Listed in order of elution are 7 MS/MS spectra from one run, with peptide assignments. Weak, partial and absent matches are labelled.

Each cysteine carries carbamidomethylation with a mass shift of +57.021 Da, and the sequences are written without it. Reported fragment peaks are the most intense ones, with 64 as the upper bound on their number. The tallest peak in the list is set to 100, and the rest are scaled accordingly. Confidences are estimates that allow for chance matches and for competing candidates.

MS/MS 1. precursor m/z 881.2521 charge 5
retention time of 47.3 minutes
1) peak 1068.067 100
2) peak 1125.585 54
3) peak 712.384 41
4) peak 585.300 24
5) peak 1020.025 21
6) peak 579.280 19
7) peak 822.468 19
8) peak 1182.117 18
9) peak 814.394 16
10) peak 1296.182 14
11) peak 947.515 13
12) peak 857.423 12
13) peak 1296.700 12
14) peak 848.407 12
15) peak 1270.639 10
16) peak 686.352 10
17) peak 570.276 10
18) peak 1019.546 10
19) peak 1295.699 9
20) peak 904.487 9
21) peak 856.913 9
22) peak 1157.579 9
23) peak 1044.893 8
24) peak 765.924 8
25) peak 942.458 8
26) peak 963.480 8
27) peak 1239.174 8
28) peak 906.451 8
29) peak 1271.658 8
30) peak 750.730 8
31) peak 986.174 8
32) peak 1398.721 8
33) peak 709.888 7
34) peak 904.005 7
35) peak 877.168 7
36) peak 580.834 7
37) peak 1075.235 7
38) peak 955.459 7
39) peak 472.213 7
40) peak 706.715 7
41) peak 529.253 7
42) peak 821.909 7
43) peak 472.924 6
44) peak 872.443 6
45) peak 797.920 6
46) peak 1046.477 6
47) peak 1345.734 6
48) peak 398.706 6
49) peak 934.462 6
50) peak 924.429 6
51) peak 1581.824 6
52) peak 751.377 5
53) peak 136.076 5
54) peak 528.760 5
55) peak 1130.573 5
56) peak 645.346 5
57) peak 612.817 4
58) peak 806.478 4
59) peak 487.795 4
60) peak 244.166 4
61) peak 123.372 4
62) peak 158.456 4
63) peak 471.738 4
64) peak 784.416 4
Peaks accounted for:
580.83,y10^2
645.35,y11^2
765.92,y13^2
822.47,y14^2
904.01,y15^2
947.52,y16^2
1019.55,y18^2
1068.07,y19^2
712.38,y19^3
1125.59,y20^2
750.73,y20^3
1182.12,y21^2
1295.70,y23^2
472.21,b4
585.30,b5
686.35,b6
814.39,b7
942.46,b8
471.74,b8^2
528.76,b9^2
579.28,b10^2
1270.64,b11
1398.72,b12
856.91,b15^2
906.45,b16^2
963.48,b17^2
1020.03,b18^2
398.71,b7-H2O^2
570.28,b10-H2O^2
848.41,b15-NH3^2
136.08,imm(Y)
Putative peptide: REDAITQQNTIQNEAVNLLDPGSSYLLQEPPRTVSGRYK as its M+1 isotope
Match probability: 0.45
Other possibilities: REDAITQQNTIQNEAVN(deam)LLDPGSSYLLQEPPRTVSGRYK (0.40); another sequence or form (0.15)

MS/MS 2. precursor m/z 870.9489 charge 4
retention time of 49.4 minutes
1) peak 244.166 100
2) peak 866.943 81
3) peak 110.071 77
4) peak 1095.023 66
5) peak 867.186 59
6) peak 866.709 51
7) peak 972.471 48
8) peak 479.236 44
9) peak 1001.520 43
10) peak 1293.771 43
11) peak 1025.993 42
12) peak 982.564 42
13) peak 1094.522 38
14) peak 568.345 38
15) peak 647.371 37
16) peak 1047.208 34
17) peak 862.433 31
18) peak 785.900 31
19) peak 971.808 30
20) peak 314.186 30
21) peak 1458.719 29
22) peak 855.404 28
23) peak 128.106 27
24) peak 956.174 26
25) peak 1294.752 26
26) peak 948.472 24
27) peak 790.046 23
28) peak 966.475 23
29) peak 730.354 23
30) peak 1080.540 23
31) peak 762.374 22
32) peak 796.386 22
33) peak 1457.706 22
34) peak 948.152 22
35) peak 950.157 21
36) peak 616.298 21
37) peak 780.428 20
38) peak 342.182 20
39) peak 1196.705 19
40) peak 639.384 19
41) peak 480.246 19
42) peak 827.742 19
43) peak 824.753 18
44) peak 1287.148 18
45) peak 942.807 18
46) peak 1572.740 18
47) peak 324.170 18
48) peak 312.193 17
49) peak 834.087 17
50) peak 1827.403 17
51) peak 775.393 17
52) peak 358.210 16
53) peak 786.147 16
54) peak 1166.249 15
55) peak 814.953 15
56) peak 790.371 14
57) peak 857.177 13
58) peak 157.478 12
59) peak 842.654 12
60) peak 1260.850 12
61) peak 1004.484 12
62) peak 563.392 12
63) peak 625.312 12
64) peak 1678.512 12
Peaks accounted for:
244.17,y2
358.21,y3
568.35,y5
639.38,y6
982.56,y9
1196.71,y11
647.37,y12^2
780.43,y14^2
1001.52,y26^3
1047.21,y27^3
342.18,b2
479.24,b3
616.30,b4
1025.99,b16^2
1094.52,b17^2
762.37,b18^3
948.15,b23^3
971.81,b24^3
324.17,b2-H2O
128.11,a1
314.19,a2
312.19,internal-PTL
110.07,imm(H)
1095.02,b17^2 iso1
Putative peptide: (ac)-IWHHSFYNELRVAPEEHPTLLTEAPLNPK
Match probability: 0.90
Other possibilities: -
Chemical formula: C161H238N42O45; Theoretical neutral mass: 3479.7626 Da; Bonds covered: 12 of 28

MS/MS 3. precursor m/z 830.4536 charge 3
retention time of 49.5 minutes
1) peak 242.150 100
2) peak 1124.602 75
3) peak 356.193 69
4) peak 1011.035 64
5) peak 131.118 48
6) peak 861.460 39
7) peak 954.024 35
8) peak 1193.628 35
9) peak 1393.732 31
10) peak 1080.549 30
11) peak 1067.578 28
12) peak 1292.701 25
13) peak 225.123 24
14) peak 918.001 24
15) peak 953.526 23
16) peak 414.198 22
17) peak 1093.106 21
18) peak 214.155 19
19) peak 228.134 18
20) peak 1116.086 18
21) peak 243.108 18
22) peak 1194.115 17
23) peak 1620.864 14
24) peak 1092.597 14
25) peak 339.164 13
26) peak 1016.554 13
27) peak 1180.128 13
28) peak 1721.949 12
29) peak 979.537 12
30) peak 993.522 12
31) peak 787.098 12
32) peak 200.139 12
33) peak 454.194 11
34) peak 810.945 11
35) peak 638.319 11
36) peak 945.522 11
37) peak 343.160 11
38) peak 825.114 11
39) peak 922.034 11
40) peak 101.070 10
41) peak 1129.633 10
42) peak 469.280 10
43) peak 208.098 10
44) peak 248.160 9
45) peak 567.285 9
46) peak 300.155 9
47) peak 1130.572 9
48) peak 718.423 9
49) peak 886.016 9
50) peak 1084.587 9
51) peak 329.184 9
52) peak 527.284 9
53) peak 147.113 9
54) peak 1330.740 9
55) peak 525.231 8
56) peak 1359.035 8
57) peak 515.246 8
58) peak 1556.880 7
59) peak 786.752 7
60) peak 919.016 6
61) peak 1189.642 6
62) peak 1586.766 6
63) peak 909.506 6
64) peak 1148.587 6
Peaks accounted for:
147.11,y1
248.16,y2
718.42,y6
993.52,y8
1080.55,y9
1193.63,y10
1292.70,y11
1393.73,y12
1620.86,y14
810.95,y14^2
1721.95,y15
861.46,y15^2
918.00,y16^2
953.53,y17^2
1011.04,y18^2
1067.58,y19^2
1124.60,y20^2
242.15,b2
356.19,b3
469.28,b4
1016.55,y9-CH4SO
1129.63,y10-CH4SO
1556.88,y14-CH4SO
909.51,y16-NH3^2
1092.60,y20-CH4SO^2
1116.09,y20-NH3^2
1180.13,y21-NH3^2
225.12,b2-NH3
339.16,b3-NH3
567.29,b5-NH3
638.32,b6-NH3
214.16,a2
200.14,internal-NL-CO
228.13,internal-NL
243.11,internal-QN
300.16,internal-LDA
329.18,internal-LTN
343.16,internal-NLD
414.20,internal-NLDA
101.07,imm(Q)
954.02,y17^2 iso1
1093.11,y20-CH4SO^2 iso1
Putative peptide: LQNLDALTNLTVLSM(ox)QSNRLTK
Match probability: 0.99
Other possibilities: -
Chemical formula: C105H185N31O36S; Theoretical neutral mass: 2488.3319 Da; Bonds covered: 15 of 21

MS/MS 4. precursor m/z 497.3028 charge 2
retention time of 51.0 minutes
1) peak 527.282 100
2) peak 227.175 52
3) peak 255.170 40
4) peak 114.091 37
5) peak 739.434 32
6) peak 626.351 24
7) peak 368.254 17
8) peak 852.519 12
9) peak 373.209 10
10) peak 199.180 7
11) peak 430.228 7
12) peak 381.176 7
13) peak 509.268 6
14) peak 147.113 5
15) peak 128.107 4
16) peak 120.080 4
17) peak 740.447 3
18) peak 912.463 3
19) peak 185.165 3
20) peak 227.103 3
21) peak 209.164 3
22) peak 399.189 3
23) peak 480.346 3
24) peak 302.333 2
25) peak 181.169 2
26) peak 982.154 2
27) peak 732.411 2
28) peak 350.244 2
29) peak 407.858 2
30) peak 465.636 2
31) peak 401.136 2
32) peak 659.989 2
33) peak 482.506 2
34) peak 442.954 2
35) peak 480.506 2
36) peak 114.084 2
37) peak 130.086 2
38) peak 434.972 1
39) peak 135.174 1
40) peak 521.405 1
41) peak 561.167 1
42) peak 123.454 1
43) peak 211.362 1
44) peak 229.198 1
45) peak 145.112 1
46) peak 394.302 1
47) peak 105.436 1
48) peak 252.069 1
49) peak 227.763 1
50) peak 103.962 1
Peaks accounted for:
147.11,y1
373.21,y3
430.23,y4
527.28,y5
626.35,y6
739.43,y7
852.52,y8
255.17,b2
368.25,b3
130.09,y1-NH3
509.27,y5-H2O
350.24,b3-H2O
114.09,a1
227.18,a2
227.10,internal-PE
381.18,internal-PGPE
Putative peptide: (ac)-VLLVPGPEK
Match probability: 0.99
Other possibilities: -
Chemical formula: C47H80N10O13; Theoretical neutral mass: 992.5906 Da; Bonds covered: 7 of 8

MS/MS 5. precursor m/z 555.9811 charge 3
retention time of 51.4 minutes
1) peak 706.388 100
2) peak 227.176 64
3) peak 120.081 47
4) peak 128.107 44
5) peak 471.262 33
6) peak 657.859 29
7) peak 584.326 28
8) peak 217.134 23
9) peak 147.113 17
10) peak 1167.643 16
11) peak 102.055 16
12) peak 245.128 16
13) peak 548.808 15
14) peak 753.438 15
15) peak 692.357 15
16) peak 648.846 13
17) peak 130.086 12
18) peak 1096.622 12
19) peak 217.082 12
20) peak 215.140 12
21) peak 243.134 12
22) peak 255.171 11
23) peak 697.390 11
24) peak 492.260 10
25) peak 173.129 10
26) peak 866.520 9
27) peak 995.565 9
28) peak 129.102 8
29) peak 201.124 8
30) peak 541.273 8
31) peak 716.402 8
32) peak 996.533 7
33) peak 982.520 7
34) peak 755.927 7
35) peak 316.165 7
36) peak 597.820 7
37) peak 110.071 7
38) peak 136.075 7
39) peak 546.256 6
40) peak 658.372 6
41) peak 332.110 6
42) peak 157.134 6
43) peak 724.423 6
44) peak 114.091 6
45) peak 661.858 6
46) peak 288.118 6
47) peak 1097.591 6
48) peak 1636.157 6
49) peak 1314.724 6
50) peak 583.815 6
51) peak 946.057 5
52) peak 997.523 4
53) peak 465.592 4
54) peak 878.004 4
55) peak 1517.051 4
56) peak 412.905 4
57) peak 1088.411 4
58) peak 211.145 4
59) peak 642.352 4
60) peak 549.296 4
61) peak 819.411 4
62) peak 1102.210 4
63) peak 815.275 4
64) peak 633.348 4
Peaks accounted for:
147.11,y1
753.44,y6
866.52,y7
995.57,y8
1096.62,y9
548.81,y9^2
1167.64,y10
584.33,y10^2
1314.72,y11
657.86,y11^2
706.39,y12^2
471.26,y12^3
755.93,y13^2
255.17,b2
129.10,y1-H2O
130.09,y1-NH3
201.12,y2-NH3
648.85,y11-H2O^2
697.39,y12-H2O^2
128.11,a1
227.18,a2
215.14,internal-EL-CO
217.13,internal-PF-CO
243.13,internal-EL
245.13,internal-PF
316.17,internal-PFA
546.26,internal-PFATE
102.06,imm(E)
110.07,imm(H)
120.08,imm(F)
Putative peptide: (ac)-LVPFATELHERLAK
Match probability: 0.99
Other possibilities: -
Chemical formula: C77H124N20O21; Theoretical neutral mass: 1664.9250 Da; Bonds covered: 9 of 13

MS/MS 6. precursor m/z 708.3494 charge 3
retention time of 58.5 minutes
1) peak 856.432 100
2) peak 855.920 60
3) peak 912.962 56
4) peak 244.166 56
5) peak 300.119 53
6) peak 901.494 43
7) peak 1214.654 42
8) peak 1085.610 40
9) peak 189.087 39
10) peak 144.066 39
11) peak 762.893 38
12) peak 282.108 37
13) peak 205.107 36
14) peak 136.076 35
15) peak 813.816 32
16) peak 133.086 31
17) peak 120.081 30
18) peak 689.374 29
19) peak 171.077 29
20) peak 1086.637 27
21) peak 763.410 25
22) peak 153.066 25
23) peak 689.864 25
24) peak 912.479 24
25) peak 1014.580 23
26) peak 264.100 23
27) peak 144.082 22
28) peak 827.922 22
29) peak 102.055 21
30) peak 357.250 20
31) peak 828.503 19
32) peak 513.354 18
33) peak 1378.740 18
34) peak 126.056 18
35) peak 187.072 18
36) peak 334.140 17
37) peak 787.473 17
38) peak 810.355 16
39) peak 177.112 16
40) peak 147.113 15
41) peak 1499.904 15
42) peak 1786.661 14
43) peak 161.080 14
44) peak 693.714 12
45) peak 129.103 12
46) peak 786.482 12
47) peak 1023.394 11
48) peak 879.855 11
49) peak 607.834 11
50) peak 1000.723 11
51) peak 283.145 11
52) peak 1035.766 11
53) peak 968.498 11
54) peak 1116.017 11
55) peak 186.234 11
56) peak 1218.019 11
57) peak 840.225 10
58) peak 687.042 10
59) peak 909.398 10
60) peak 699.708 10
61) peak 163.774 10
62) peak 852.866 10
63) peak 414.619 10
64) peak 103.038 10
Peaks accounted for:
147.11,y1
244.17,y2
357.25,y3
513.35,y4
901.49,y7
1014.58,y8
1085.61,y9
1214.65,y10
607.83,y10^2
689.37,y11^2
762.89,y12^2
855.92,y14^2
912.48,y15^2
300.12,b2
909.40,b7
129.10,y1-H2O
282.11,b2-H2O
144.07,a1
187.07,internal-GE
334.14,internal-GEF
102.06,imm(E)
120.08,imm(F)
136.08,imm(Y)
Putative peptide: (ac)-EQLGEFYEALDCLRIPK
Match probability: 0.99
Other possibilities: -
Chemical formula: C95H147N23O30S; Theoretical neutral mass: 2122.0405 Da; Bonds covered: 12 of 16

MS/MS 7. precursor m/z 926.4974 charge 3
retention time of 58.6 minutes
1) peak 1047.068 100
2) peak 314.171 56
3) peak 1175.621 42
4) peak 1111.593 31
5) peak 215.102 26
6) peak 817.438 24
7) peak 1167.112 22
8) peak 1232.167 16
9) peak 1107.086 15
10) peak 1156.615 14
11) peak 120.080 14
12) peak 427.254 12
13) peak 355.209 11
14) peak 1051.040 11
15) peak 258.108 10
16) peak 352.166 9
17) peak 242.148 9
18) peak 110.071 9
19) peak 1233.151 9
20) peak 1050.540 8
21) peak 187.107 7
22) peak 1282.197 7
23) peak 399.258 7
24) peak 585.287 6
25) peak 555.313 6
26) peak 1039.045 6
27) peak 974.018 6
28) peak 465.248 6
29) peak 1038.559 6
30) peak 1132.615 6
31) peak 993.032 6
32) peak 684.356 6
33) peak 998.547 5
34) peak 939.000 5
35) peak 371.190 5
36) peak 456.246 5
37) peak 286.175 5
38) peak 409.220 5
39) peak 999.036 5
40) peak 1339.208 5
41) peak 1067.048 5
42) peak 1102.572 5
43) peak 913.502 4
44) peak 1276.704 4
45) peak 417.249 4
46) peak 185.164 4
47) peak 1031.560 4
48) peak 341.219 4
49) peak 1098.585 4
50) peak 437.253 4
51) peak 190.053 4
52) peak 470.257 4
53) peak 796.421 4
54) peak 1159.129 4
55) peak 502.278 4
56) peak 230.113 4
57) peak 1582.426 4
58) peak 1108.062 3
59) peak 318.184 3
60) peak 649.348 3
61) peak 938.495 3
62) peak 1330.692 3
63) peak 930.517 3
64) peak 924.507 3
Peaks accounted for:
355.21,y3
502.28,y4
649.35,y5
817.44,y7
409.22,y7^2
930.52,y8
1031.56,y9
1132.62,y10
913.50,y16^2
998.55,y18^2
1047.07,y19^2
1111.59,y20^2
1175.62,y21^2
1232.17,y22^2
1339.21,y24^2
215.10,b2
314.17,b3
427.25,b4
555.31,b5
684.36,b6
1167.11,y21-NH3^2
1330.69,y24-NH3^2
187.11,a2
286.18,a3
399.26,a4
230.11,internal-QE-CO
242.15,internal-IQ
258.11,internal-QE
341.22,internal-VIQ
371.19,internal-IQE
456.25,internal-DVIQ
470.26,internal-VIQE
110.07,imm(H)
120.08,imm(F)
Putative peptide: VDVIQEPGLSGRFFVTTLPAFFHAK as its M+1 isotope
Match probability: 0.90
Other possibilities: -
Chemical formula: C132H198N32O34; Theoretical neutral mass: 2775.4748 Da; Bonds covered: 15 of 24

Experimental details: Organism of origin: Homo sapiens. The proteins underwent trypsin digestion. Fragmentation = HCD.